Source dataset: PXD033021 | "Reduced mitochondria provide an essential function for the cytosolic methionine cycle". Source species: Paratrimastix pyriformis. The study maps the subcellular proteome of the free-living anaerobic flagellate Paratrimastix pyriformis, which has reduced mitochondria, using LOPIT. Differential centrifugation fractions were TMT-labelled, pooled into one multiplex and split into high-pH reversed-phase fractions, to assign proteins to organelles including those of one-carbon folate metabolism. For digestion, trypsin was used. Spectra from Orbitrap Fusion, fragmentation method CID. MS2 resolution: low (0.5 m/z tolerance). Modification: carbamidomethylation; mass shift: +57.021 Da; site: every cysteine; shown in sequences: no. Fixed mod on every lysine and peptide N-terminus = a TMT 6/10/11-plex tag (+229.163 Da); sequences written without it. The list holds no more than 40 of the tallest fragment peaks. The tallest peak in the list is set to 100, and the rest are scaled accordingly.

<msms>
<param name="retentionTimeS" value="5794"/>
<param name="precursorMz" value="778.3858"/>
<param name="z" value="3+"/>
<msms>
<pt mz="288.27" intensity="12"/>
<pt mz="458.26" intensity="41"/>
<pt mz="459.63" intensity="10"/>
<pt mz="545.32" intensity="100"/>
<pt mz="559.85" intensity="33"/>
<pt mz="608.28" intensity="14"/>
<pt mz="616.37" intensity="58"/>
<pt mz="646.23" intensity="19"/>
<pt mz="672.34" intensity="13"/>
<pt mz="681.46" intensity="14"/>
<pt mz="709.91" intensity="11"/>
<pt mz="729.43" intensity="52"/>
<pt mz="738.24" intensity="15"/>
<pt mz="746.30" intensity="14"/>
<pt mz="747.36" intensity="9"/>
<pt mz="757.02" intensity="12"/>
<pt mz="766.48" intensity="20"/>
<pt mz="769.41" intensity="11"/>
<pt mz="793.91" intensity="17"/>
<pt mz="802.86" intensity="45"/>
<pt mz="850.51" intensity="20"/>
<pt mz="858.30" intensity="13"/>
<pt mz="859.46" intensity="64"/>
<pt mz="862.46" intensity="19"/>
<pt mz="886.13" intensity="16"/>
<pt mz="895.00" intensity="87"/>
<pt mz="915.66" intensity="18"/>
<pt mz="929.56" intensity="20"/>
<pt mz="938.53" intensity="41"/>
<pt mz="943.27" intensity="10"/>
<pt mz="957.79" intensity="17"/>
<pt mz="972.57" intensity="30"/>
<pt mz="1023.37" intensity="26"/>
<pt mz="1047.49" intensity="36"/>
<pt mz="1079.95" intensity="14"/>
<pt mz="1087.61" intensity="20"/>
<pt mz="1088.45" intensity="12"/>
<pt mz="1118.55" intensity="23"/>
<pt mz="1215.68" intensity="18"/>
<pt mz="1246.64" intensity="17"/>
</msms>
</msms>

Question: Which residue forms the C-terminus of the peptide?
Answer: Residue: arginine (R).

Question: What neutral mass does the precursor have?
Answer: The m/z less the proton mass (1.00728), all multiplied by 3, is 2332.136 Da.

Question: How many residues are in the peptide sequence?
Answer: Residues: 21.

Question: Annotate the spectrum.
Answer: 288.27 -> y2, 458.26 -> y4, 545.32 -> y5 or b3, 559.85 -> b9 2+, 608.28 -> y12 2+, 616.37 -> y6, 646.23 -> b4, 672.34 -> b11-H2O 2+, 681.46 -> b11 2+, 709.91 -> b12 2+, 729.43 -> y7, 738.24 -> b13 2+, 793.91 -> b14-H2O 2+, 802.86 -> b14 2+, 850.51 -> b15-H2O 2+, 859.46 -> b15 2+, 862.46 -> b6, 886.13 -> b16-H2O 2+ or y18-H2O 2+, 895.00 -> y18 2+ or b16 2+, 915.66 -> y9, 929.56 -> b17-H2O 2+, 938.53 -> b17 2+, 972.57 -> y10, 1023.37 -> b19 2+, 1047.49 -> b8, 1079.95 -> b20 2+, 1087.61 -> y11, 1088.45 -> y11 M+1, 1118.55 -> b9, 1215.68 -> y12, 1246.64 -> b10

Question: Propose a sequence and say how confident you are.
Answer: EGETESGQAQDGGELASGLLR [confident]

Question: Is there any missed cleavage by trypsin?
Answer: There are none.